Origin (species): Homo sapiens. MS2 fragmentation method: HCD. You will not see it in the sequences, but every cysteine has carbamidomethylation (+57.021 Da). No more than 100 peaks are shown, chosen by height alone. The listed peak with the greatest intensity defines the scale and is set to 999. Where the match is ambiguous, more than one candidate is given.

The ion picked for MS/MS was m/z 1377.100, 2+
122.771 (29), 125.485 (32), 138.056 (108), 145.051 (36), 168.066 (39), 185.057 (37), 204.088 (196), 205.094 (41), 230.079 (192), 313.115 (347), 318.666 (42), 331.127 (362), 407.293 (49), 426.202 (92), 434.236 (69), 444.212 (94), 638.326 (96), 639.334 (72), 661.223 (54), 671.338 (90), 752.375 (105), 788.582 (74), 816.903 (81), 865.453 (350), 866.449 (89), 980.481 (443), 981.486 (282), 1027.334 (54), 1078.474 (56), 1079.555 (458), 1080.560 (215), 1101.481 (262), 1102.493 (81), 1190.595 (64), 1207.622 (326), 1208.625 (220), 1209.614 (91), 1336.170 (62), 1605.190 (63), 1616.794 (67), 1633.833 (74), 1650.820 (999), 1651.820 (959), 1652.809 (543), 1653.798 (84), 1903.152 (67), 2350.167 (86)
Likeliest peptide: [Acetyl]-SAHCSCDSRDNTLQVDINGFTTGR 0.90
Calculated mass: 2752.1929 Da | Bonds covered: 8 of 23 | Neutral mass: 2752.185 Da | Residues whose order the peaks leave open: S1-R9, D10-L13, G19-F20, T21-R24
Identified fragments: 1650.820 (y15+); 1651.820 (y15+ isotope); 1079.555 (y10+); 980.481 (y9+); 331.127 (internal-DNT); 865.453 (y8+); 313.115 (internal-DNT-H2O); 1207.622 (y11+); 981.486 (y9+ isotope); 1208.625 (y11+ isotope); 1080.560 (y10+ isotope); 230.079 (internal-DN); 752.375 (y7+); 638.326 (y6+); 444.212 (internal-DNTL); 866.449 (y8+ isotope); 816.903 (y15-H2O++); 639.334 (y6+ isotope); 434.236 (y4+); 1190.595 (y11-NH3+)